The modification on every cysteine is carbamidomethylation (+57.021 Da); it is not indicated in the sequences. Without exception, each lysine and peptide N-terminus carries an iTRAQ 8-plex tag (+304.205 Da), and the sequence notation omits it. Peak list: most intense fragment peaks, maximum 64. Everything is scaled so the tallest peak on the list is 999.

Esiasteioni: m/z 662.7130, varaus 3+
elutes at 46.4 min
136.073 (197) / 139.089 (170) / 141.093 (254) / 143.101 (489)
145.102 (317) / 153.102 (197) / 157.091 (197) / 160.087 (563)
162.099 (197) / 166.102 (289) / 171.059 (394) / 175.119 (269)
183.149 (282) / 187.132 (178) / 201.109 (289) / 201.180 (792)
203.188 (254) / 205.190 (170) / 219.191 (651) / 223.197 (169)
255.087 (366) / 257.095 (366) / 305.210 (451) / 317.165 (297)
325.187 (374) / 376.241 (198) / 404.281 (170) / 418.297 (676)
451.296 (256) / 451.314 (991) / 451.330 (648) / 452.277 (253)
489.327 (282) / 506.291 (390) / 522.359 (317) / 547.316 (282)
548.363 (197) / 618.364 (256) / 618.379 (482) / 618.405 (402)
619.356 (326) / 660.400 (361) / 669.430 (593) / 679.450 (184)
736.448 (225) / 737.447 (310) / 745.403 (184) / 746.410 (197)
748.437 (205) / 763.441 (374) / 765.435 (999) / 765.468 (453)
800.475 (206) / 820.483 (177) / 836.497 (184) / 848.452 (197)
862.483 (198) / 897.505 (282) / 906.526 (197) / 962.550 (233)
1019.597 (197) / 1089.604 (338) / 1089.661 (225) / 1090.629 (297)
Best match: IAEFPLNPMFAK
Probability correct: 0.99
PTMs: only the fixed ones; Chemical formula: C80[13C]14H148N20[15N]2O22S; Calculated mass: 1985.1270 Da; Cleavages seen: 11 of 11; Protein: Probable ATP-dependent RNA helicase DHX35 (Dhx35, A2ACQ1); Stretches of unproven order: none
Assignments:
- 305.210: whole tag
- 325.187: int. PLN
- 418.297: b1
- 451.314: y1
- 489.327: b2
- 506.291: y6^2
- 522.359: y2
- 618.379: b3
- 669.430: y3
- 737.447: a4
- 765.435: b4
- 800.475: y4
- 862.483: b5
- 897.505: y5
- 1089.604: b7

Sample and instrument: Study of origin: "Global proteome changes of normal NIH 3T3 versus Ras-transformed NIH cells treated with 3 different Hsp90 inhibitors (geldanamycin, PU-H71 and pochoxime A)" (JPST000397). The sample material stems from Mus musculus. Experimental condition: material: cultured fibroblast cells; time: 24 h treatment; medium: DMEM with 10% fetal bovine serum; mixed in run: normal NIH-3T3 and Ras-transformed NIH-3T3 cells treated with vehicle (DMSO), geldanamycin, PU-H71 or pochoxime A. The enzyme used for digestion was trypsin. What were the spectra measured on? TripleTOF 5600.